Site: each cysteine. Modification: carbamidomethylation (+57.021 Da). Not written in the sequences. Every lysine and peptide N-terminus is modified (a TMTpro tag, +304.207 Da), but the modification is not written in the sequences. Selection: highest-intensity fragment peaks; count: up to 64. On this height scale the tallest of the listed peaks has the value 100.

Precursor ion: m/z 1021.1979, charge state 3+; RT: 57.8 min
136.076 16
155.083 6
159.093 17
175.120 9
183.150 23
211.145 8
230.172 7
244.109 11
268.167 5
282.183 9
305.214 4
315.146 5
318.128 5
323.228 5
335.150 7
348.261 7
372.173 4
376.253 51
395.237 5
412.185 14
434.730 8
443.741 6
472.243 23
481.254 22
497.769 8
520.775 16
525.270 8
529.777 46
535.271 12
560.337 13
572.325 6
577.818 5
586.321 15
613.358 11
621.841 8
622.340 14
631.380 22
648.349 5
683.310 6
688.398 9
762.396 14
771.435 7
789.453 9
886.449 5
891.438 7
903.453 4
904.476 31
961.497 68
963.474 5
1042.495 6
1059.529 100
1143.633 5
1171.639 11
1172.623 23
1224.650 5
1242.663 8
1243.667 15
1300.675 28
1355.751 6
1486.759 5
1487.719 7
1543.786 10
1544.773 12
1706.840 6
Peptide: APSAGTDGPLALYGWGALPAENISLCR (99%)
Modified residues: only the fixed ones; Elemental formula: C130[13C]7H214N34[15N]2O41S; Precursor mass error: +1.8 ppm; Explained intensity: 76%; Backbone bonds with an ion: 22 of 26; Protein match: Protein bassoon (Bsn, O88737); Position in protein: 1621-1647; Protein's organism: Mus musculus; Observed mass: 3060.572 Da; Stretches of unproven order: P2-S3, P9-L10, P19-A20, S24-L25
Identified fragments: y1 (175.12); y2 (335.15); y4 (535.27); y5 (648.35); y6 (762.40); y7 (891.44); y9 (1059.53); y10 (1172.62); y11 (1243.67); y11^2+ (622.34); y12 (1300.68); y13 (1486.76); y14 (1543.79); y15 (1706.84); b1 (376.25); b3 (560.34); b4 (631.38); b5 (688.40); b6 (789.45); b7 (904.48); b8 (961.50); b10 (1171.64); b11 (1242.66); b12 (1355.75); y2-NH3 (318.13); y9-NH3 (1042.50); y10-H2O^2+ (577.82); b4-H2O (613.36); b6-H2O (771.44); b7-H2O (886.45); b11-H2O (1224.65); a1 (348.26); a10 (1143.63); internal GP (155.08); internal PL-CO (183.15); internal PL (211.15); internal GW (244.11); internal GPL (268.17); internal PLA (282.18); internal WGA (315.15); internal PAEN (412.19); internal PAENI (525.27); imm(Y) (136.08); imm(W) (159.09); cleaved tag (305.21)

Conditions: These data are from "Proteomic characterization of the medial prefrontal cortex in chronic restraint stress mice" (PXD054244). Sample organism: Mus musculus. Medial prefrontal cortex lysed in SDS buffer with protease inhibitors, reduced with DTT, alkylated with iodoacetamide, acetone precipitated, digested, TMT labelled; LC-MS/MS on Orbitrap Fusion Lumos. Experimental condition: material: medial prefrontal cortex. Proteolysis: trypsin. Instrument of acquisition: Orbitrap Fusion Lumos.